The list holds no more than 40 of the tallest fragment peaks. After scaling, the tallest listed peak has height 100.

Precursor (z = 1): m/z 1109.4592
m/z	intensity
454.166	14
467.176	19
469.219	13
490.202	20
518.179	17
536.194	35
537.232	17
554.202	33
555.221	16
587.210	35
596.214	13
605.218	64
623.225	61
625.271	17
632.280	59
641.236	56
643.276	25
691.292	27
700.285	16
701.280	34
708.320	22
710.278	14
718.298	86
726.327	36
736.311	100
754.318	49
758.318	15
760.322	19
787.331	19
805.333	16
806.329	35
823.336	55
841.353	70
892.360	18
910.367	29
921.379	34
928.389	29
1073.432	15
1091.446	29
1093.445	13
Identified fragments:
mz,ion
469.219,y4+
643.276,y6+ +SS
758.318,y7+ +D
921.379,y8+ +Y
467.176,b4+
554.202,b5+ +S
641.236,b6+ +S
754.318,b7+ +L
841.353,b8+ +S
928.389,b9+ +S
625.271,y6-H2O+
536.194,b5-H2O+
623.225,b6-H2O+
736.311,b7-H2O+
823.336,b8-H2O+
910.367,b9-H2O+
726.327,a7+
1091.446,precursor-H2O+
Ranking:
1) STYDSSLSSY	99%
Mods: none | Molecular formula: C47H68N10O21 | Precursor mass error: -3.7 ppm | Explained intensity: 55% | Bonds covered: 8 of 9 | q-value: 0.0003 | Protein's organism: Homo sapiens | Residues whose order the peaks leave open: S1-T2

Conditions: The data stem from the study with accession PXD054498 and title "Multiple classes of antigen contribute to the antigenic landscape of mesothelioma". Organism of origin: Homo sapiens. Conditions of this sample: material: pleural effusion cells; clinical group: epithelioid malignant pleural mesothelioma; extract: HLA class I peptides (W6/32 immunoprecipitation). Was there a digestion step? No, the peptides were measured without protease treatment. MS/MS acquired on Bruker Daltonics timsTOF series.